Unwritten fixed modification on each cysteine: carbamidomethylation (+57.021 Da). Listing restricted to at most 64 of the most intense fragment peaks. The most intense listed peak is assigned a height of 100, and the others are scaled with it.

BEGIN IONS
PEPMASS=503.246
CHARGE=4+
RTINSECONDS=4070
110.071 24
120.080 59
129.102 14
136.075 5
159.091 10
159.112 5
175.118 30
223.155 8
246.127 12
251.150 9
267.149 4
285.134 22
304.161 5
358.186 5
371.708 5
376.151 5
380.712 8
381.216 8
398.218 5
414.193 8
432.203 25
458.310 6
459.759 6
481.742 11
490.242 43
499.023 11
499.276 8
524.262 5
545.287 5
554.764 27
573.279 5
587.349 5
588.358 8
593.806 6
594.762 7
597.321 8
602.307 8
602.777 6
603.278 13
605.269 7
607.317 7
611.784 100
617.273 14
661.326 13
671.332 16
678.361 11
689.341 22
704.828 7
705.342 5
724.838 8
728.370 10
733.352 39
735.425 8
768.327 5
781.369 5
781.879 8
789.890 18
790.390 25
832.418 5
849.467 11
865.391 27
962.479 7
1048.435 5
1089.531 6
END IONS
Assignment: FFHLGSVNSRPYDWER, 99%
Mods: none; Calculated monoisotopic mass: 2008.9544 Da; Explained intensity: 73%; Bonds covered: 12 of 15; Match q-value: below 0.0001; From protein: Cleft lip and palate transmembrane protein 1 (Clptm1) protein (TGME49_299110, A0A125YNT7); Measured neutral mass: 2008.955 Da; Residues whose order the peaks leave open: F1-H3, S9-R10
Peaks accounted for: [(611.784, "y9++"), (120.080, "Imm-F"), (490.242, "y3"), (733.352, "y12++"), (175.118, "y1"), (554.764, "y8++"), (865.391, "y6"), (432.203, "b3"), (790.390, "y13++ 13C"), (110.071, "Imm-H"), (285.134, "int. FH"), (689.341, "b6"), (789.890, "y13++"), (671.332, "b6-H2O"), (661.326, "y10++"), (603.278, "y9-NH3++"), (159.091, "Imm-W"), (251.150, "int. HL"), (602.307, "b5"), (223.155, "int. HL-CO"), (724.838, "y12-NH3++"), (414.193, "b3-H2O"), (605.269, "y4"), (704.828, "y11++"), (602.777, "y9-H2O++"), (358.186, "int. NSR"), (768.327, "y5"), (376.151, "y5-NH3++"), (304.161, "y2"), (136.075, "Imm-Y"), (781.369, "y13-NH3++"), (398.218, "int. FHL"), (545.287, "b4"), (267.149, "a2")]

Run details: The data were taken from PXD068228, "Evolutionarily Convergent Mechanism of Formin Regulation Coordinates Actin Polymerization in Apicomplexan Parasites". The specimen is from Toxoplasma gondii ME49. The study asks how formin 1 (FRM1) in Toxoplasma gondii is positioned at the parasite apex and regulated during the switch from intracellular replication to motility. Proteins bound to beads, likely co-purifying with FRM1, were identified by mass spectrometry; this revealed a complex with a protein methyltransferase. Sample details: strain: ME49; extract: in-gel tryptic digest. Digestion protease: trypsin. Tandem mass spectra were obtained on Orbitrap Eclipse.